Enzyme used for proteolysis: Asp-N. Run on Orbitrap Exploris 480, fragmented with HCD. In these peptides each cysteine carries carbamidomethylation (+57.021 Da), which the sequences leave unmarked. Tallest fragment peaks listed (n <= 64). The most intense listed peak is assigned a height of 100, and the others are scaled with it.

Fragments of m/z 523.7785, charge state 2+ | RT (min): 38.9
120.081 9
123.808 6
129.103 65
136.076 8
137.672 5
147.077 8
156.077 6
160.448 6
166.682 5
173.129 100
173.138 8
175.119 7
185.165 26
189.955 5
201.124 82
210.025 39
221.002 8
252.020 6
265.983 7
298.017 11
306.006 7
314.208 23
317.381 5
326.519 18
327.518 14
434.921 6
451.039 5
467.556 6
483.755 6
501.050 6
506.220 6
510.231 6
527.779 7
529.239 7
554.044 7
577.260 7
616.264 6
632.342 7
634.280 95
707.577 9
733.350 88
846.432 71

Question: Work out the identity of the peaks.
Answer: y4+ at 506.22, y5+ +A at 577.26, y6+ +G at 634.28, y7+ +V at 733.35, y8+ +I at 846.43, b2+ +SI at 201.12, b3+ +I at 314.21, y6-H2O+ at 616.26, a2+ at 173.13

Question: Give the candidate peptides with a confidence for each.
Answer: SIIVGARDES
Probability correct: 99%

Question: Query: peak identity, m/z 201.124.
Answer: Peak at m/z 201.124, assigned b2+: the first 2 residues (SI), charge 1+.